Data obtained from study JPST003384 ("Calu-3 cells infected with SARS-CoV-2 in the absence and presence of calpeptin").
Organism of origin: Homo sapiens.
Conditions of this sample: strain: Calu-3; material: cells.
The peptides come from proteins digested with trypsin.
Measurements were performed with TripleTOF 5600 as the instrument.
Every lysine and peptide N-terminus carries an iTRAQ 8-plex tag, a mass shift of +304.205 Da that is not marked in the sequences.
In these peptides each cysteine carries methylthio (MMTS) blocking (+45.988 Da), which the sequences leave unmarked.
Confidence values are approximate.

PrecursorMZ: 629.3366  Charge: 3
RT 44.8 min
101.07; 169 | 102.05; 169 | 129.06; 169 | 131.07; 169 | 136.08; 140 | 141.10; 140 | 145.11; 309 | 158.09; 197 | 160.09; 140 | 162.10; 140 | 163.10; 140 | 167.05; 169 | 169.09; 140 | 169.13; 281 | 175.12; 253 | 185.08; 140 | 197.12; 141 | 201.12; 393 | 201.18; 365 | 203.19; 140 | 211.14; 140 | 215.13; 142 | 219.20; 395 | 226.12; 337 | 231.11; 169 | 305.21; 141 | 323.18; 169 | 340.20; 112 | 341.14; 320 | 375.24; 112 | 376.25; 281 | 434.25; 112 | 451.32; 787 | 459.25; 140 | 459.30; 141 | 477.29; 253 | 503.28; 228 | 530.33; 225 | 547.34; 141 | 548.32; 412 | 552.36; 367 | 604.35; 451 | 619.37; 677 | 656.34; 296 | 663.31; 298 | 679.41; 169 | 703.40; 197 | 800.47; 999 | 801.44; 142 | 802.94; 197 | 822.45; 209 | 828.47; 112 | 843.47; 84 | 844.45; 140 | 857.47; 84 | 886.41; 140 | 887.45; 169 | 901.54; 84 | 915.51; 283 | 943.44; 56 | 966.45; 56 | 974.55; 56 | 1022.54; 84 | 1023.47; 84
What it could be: {"M(+15.99)GFTEVTPVTGASLR": "99%"}
Molecular formula: C75[13C]7H136N21[15N]O26S
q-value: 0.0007
Source protein: Double-stranded RNA-specific adenosine deaminase (ADAR, P55265)
Location: 802-816
Peak assignments: {"175.12": "y1", "215.13": "y4-NH3^2+", "375.24": "y3", "604.35": "y6", "656.34": "b3", "703.40": "y7", "800.47": "y8", "886.41": "b5", "1022.54": "b7-CH4SO"}